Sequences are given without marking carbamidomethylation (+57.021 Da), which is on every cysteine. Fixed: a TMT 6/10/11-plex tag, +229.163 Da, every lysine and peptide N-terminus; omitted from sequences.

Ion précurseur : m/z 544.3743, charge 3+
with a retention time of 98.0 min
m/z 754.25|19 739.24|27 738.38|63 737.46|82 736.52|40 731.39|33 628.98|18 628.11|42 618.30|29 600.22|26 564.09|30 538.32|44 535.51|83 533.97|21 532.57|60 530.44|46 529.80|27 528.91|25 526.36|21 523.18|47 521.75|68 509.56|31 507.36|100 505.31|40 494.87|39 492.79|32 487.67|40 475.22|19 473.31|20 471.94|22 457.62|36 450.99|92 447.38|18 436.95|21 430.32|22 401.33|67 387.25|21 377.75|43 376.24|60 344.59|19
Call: KTLVIIEK, probability 95%
Modifications: only the fixed ones | Theoretical neutral mass: 1630.1002 Da | Share of listed intensity explained: 35% | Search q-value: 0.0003 | From protein: Protein PAT1 homolog 1 (PATL1, Q86TB9) | Location: 521-528 | Organism: Homo sapiens | Neutral mass: 1630.101 Da | Residues whose order the peaks leave open: none
Interpreted peaks:
b2²⁺	344.59
y1	376.24
b3²⁺	401.33
b4²⁺	450.99
y2	505.31
b5²⁺	507.36
y7²⁺	523.18
prec-H2O³⁺	538.32
b6²⁺	564.09
y3	618.30
y4	731.39

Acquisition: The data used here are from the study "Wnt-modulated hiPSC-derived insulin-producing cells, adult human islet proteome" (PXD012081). organism=Homo sapiens. Conditions of this sample: run type: fraction series; material: hiPSC-derived pancreatic endocrine cells and adult pancreatic islets (mixed in TMT pool); extract: basic pH reversed-phase peptide fraction. Enzymatic digestion was performed using trypsin. Instrument: Orbitrap Fusion (fragmentation by CID). Fragments were measured at unit resolution, so match them within 0.5 m/z.